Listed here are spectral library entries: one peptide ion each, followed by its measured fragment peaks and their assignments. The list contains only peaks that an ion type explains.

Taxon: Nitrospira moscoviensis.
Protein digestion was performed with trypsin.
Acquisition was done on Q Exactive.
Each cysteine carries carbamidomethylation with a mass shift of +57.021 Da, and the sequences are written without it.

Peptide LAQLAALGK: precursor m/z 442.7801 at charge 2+
* 84.0446/55 "immonium Q-NH3"
* 84.0810/164 "immonium K-NH3"
* 86.0966/1000 "immonium L/I"
* 101.0709/200 "immonium Q"
* 129.1016/217 "y1-H2O"
* 130.0860/60 "y1-NH3"
* 147.1122/85 "y1"
* 157.1327/258 "a2"
* 185.1278/135 "b2"
* 200.1019/25 "internal AQ"
* 204.1332/150 "y2"
* 230.1494/32 "y5^2"
* 242.1487/28 "internal QL"
* 256.1643/55 "internal LAA"
* 296.1569/35 "b3-NH3"
* 313.1856/91 "b3"
* 317.2163/95 "y3"
* 384.2220/39 "internal AQLA"
* 388.2525/88 "y4"
* 459.2912/114 "y5"
* 572.3716/67 "y6"
* 683.4085/42 "y7-NH3"
* 771.4721/33 "y8"
Chance of being right: 99%

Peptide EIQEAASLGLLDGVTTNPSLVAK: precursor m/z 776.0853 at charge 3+
* 171.1109/140 "internal LG"
* 185.0910/289 "internal PS"
* 201.1236/243 "y2-NH3"
* 212.1015/178 "internal NP"
* 215.1378/347 "a2"
* 218.1492/303 "y2"
* 225.1222/224 "b2-H2O"
* 229.1166/165 "internal LD"
* 240.1329/231 "internal SLG-H2O"
* 242.1488/190 "internal IQ"
* 243.1331/206 "b2"
* 258.1075/399 "internal QE"
* 258.1436/269 "internal SLG"
* 286.1381/166 "internal LDG"
* 298.1752/241 "internal PSL"
* 317.2179/345 "y3"
* 329.1447/197 "internal QEA"
* 353.1801/412 "b3-H2O"
* 397.2442/188 "internal PSLV"
* 400.1822/221 "internal QEAA"
* 482.2234/251 "b4-H2O"
* 553.2600/362 "b5-H2O"
* 614.3878/851 "y6"
* 728.4279/471 "y7"
* 824.4161/164 "b8-H2O"
* 829.4650/385 "y8"
* 881.4279/220 "b9-H2O"
* 899.4510/228 "b9"
* 930.5199/1000 "y9"
* 1086.6050/279 "y11"
* 1201.6420/312 "y12"
Chance of being right: 99%